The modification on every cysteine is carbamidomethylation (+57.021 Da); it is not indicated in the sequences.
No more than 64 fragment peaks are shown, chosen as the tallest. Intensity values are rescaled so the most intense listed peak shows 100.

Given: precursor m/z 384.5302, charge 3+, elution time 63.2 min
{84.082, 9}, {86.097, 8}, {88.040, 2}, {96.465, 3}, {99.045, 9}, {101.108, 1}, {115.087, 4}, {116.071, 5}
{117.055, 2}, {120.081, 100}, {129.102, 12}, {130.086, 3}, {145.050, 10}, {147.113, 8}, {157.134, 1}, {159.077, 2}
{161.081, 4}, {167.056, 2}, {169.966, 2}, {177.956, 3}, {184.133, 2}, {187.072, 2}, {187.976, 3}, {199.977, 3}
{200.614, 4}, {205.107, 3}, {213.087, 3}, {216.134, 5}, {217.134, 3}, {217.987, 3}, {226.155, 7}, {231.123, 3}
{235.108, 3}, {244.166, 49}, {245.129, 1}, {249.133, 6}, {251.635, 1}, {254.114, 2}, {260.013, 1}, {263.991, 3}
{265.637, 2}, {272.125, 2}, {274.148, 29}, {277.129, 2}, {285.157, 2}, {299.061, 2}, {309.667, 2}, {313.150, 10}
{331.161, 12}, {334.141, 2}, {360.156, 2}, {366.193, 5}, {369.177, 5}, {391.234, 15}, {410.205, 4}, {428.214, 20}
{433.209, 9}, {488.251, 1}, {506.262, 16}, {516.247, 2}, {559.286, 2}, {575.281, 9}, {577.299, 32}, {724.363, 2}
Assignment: SKDPFADFPK [99%]
PTMs: none | Chemical formula: C54H78N12O16 | Theoretical neutral mass: 1150.5659 Da | Mass error: +2.5 ppm | Backbone bonds with an ion: 8 of 9 | Taxon: Pristionchus pacificus
Peak identities: {"y1": 147.113, "y2": 244.166, "y3": 391.234, "y4": 506.262, "y5": 577.299, "y6": 724.363, "b2": 216.134, "b3": 331.161, "b4": 428.214, "b5": 575.281, "y1-H2O": 129.102, "y1-NH3": 130.086, "y2-H2O": 226.155, "y4-H2O": 488.251, "y5-H2O": 559.286, "b3-H2O": 313.150, "b4-H2O": 410.205, "int(AD-CO)": 159.077, "int(AD)": 187.072, "int(DP)": 213.087, "int(PF-CO)": 217.134, "int(PF)": 245.129, "int(FAD)": 334.141, "int(DPF)": 360.156, "immonium K-NH3": 84.082, "immonium D": 88.040, "immonium K": 101.108, "immonium F": 120.081}

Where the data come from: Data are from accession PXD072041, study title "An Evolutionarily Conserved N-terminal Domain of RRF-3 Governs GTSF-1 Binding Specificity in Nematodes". Species listed for the study: Caenorhabditis briggsae and Pristionchus pacificus. Conditions of this sample: material: whole animals (gravid adults); genotype: wild type; treatment: IgG control (rabbit IgG); time: adult; extract: immunoprecipitation. enzyme=trypsin. Peptides were fragmented with HCD and the spectra were recorded on Q Exactive Plus.